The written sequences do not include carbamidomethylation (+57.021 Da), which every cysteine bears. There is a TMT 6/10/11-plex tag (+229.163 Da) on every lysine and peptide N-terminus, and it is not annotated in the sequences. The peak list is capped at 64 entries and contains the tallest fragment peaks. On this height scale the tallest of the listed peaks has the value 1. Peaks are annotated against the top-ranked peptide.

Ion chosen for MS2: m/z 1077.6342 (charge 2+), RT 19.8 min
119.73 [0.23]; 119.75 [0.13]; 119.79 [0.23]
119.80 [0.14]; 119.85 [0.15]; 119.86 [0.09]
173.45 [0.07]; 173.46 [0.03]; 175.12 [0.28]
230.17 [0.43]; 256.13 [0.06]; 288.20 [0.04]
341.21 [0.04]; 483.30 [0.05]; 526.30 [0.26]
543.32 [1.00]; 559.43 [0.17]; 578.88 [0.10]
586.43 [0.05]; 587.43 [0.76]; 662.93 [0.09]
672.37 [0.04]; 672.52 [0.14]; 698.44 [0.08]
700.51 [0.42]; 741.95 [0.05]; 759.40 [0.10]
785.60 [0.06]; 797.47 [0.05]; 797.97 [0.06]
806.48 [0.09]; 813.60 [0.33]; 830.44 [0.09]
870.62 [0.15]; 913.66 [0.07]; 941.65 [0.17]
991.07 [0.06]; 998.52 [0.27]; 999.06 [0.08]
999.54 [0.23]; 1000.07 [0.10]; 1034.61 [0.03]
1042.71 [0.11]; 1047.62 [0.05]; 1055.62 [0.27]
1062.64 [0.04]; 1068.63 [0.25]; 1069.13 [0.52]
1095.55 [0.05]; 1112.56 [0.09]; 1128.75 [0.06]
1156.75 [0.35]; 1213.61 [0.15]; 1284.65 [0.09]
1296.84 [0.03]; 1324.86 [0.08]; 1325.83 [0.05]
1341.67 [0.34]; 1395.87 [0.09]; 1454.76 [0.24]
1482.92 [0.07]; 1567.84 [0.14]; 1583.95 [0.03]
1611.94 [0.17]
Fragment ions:
543.32: y5
587.43: b1
1069.13: prec-17^2
230.17: whole tag
700.51: b2
1156.75: b7
1341.67: y14
813.60: b3
175.12: y1
998.52: y10
526.30: y5-17
1068.63: prec-18^2
1454.76: y15
941.65: b5
1611.94: b12
559.43: a1
870.62: b4
1213.61: y12
1567.84: y16
672.52: a2
1042.71: b6
759.40: y7
830.44: y8
1112.56: y11
662.93: b9^2
1284.65: y13
806.48: b12^2
1395.87: b10
698.44: b10^2
1482.92: b11
913.66: a5
1128.75: a7
785.60: a3
256.13: int. PGT
797.97: b12-17^2
797.47: b12-18^2
1095.55: y11-17
741.95: b11^2
288.20: y2
672.37: y6
1583.95: a12
Suggested sequence: KIIGATNPAASEPGTIR
How sure: very high, 99%
Modifications: only the fixed ones
Elemental formula: C89[13C]8H166N24[15N]2O28
Explained intensity: 77%
Backbone bonds with an ion: 13 of 16
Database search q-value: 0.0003
Protein match: Nucleoside diphosphate kinase 1 (NDK1, P39207)
Protein's organism: Arabidopsis thaliana
Neutral mass: 2153.254 Da
Order not fixed by the main ion series: P8-A9, P13-T15

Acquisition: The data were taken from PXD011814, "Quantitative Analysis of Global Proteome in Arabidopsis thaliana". The sample material stems from Arabidopsis thaliana. Liquid nitrogen grinding, urea lysis, TCA precipitation, trypsin digestion, TMT 6-plex labelling, high pH RP-HPLC into 18 fractions, nanoLC-MS/MS on Q Exactive with EASY-nLC 1000. Sample conditions: material: seedling. The protease here was trypsin. The measurements used Q Exactive as the mass spectrometer and HCD for fragmentation.